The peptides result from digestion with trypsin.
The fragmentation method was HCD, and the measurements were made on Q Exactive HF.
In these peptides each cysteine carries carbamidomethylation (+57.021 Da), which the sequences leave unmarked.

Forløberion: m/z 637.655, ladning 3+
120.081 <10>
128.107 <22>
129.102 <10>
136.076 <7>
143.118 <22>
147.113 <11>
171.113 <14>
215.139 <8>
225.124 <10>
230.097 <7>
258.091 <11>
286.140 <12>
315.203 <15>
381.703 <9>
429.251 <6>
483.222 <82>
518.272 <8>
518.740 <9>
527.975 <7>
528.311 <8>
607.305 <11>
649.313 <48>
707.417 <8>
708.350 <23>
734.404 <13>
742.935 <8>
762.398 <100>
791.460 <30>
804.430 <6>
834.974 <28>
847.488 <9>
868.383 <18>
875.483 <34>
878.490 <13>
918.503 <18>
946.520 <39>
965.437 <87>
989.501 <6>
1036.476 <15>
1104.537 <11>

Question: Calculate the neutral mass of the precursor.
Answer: 1909.943 Da, which is the difference m/z − 1.00728 multiplied by 3.

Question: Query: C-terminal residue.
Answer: K (lysine).

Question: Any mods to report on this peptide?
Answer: No, there is none to report.

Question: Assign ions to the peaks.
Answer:
| m/z | ion |
|---|---|
| 147.113 | y1 |
| 607.305 | y6 |
| 708.350 | y7 |
| 868.383 | y8 |
| 965.437 | y9 |
| 483.222 | y9²⁺ |
| 1036.476 | y10 |
| 518.740 | y10²⁺ |
| 518.272 | b4 |
| 649.313 | b5 |
| 762.398 | b6 |
| 381.703 | b6²⁺ |
| 875.483 | b7 |
| 946.520 | b8 |
| 129.102 | y1-H2O |
| 734.404 | a6 |
| 847.488 | a7 |
| 230.097 | PC-CO internal |
| 258.091 | PC internal |
| 429.251 | MIIA internal |
| 120.081 | imm. F |

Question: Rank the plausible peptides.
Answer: RFDVMIIAPCTGNTTSK
Confidence in the match: confident, 99%
Other candidates: none close

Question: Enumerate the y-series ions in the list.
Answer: y1, y6, y7, y8, y9 and y10.

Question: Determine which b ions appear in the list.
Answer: b4, b5, b6, b7 and b8.

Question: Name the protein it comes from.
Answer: Dipicolinate synthase subunit B (KB449_14360, A0ABT6THU7, Cohnella hashimotonis), residues 84 to 100.